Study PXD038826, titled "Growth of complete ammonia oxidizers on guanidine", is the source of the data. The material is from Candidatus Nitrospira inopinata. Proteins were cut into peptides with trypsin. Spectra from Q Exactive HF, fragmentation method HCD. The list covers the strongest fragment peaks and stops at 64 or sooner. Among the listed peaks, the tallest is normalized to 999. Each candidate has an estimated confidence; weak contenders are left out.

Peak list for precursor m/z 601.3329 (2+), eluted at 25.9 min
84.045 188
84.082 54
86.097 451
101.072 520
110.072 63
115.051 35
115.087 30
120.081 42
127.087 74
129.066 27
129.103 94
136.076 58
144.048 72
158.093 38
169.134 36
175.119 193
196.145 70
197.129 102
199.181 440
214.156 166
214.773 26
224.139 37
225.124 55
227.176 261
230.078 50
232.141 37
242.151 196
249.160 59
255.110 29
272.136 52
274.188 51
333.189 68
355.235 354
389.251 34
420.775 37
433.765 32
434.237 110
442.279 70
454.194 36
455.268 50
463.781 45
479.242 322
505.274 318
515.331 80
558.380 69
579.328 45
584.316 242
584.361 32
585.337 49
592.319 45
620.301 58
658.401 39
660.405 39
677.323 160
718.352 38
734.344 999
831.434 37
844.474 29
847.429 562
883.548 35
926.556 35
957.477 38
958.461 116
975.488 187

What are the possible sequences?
{"LLQIGGDATTGR": "99%"}

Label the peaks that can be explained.
imm Q-NH3 = 84.045 | imm L/I = 86.097 | imm Q = 101.072 | int GG = 115.051 | y1-NH3 = 158.093 | y1 = 175.119 | a2 = 199.181 | int LQ-CO = 214.156 | b2 = 227.176 | int GGD = 230.078 | y2 = 232.141 | int LQ = 242.151 | y3 = 333.189 | b3 = 355.235 | y4 = 434.237 | y10-H2O²⁺ = 479.242 | y5 = 505.274 | y6 = 620.301 | y7 = 677.323 | y8 = 734.344 | y9 = 847.429 | y10-H2O = 957.477 | y10-NH3 = 958.461 | y10 = 975.488

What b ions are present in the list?
b2 and b3.

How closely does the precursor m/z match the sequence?
A theoretical m/z of 601.3304 puts the error at +4.2 ppm.